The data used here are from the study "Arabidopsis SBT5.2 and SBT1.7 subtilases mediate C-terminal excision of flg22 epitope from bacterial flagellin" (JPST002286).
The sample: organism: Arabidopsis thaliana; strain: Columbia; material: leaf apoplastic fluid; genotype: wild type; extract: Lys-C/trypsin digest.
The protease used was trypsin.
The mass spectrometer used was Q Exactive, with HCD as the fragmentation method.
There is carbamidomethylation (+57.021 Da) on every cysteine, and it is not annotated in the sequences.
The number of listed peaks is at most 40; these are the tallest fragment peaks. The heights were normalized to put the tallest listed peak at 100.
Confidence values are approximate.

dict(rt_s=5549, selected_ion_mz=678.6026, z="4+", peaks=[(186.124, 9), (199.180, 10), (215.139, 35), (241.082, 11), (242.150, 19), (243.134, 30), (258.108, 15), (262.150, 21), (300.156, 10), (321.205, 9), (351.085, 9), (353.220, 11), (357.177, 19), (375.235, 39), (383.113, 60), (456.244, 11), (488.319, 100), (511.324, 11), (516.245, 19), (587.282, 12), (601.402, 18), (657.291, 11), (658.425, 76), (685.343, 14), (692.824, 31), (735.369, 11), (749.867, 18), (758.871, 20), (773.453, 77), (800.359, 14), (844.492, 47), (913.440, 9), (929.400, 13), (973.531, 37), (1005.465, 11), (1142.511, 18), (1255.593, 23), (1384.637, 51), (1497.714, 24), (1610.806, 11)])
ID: IENVEGLTHFDEILQEADGIILSR (very strong)
Molecular formula: C119H191N31O41
Calculated monoisotopic mass: 2710.3814 Da
Precursor error: -0.0 ppm
Share of listed intensity explained: 71%
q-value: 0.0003
Fragment matches:
a2 215.139
int(LQ) 242.150
b2 243.134
int(QE) 258.108
y2 262.150
int(EGL) 300.156
y6-17^2 321.205
b3 357.177
y3 375.235
b4 456.244
y4 488.319
y5 601.402
y6 658.425
b12^2 692.824
y7 773.453
y8 844.492
y9 973.531
b11 1255.593
b12 1384.637
b13 1497.714
b14 1610.806